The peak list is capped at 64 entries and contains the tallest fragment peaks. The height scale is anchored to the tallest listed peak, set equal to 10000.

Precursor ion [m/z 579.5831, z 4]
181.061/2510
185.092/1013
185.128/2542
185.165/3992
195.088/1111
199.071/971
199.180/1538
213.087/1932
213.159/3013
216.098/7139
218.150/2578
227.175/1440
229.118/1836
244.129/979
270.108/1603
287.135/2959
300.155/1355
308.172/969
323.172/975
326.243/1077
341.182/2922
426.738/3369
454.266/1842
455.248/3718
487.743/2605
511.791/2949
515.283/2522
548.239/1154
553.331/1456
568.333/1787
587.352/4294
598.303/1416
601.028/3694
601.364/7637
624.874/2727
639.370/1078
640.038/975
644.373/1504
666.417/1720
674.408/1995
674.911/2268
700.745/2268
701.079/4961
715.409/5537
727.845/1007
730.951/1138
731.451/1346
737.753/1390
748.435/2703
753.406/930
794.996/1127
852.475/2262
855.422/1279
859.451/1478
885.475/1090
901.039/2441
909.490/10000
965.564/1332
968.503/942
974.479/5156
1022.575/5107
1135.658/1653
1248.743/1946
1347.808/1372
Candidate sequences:
1. SQALDPDKIVLIIGHQAELVR: near certain
Chemical formula: C103H175N29O31; Error: +1.0 ppm; Share of listed intensity explained: 80%; Bonds covered: 14 of 20; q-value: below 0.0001; Neutral mass: 2314.303 Da
Peak identities: 909.490 [y_8], 601.364 [y_16^3 iso1], 216.098 [b_2], 715.409 [y_6], 1022.575 [y_9], 701.079 [y_19^3 iso1], 587.352 [y_5], 185.165 [IV-CO internal], 455.248 [y_8^2], 601.028 [y_16^3], 426.738 [y_7^2], 213.159 [IV internal], 287.135 [b_3], 511.791 [y_9^2], 341.182 [PDK internal], 624.874 [y_11^2], 185.128 [AL internal], 901.039 [y_16^2], 674.911 [y_12^2 iso1], 700.745 [y_19^3], 852.475 [y_7], 674.408 [y_12^2], 1248.743 [y_11], 213.087 [DP internal], 454.266 [PDKI internal], 229.118 [LD internal], 568.333 [y_10^2], 666.417 [PDKIVL internal], 1135.658 [y_10], 270.108 [b_3-NH3], 199.180 [LI-CO internal], 553.331 [PDKIV internal], 227.175 [LI internal], 1347.808 [y_12], 300.155 [ALD internal], 731.451 [y_13^2 iso1], 855.422 [b_8], 730.951 [y_13^2], 794.996 [y_14^2], 195.088 [GH internal], 639.370 [y_17^3], 326.243 [IVL internal], 185.092 [DP-CO internal], 244.129 [DK internal], 199.071 [b_2-NH3], 308.172 [IGH internal], 968.503 [b_9]

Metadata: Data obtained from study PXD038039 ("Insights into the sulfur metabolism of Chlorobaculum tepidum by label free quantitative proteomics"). Organism: Chlorobaculum tepidum TLS. Sample conditions: material: whole cell lysate; time: 20 hours post incubation. The digestion used trypsin. Fragmentation: HCD.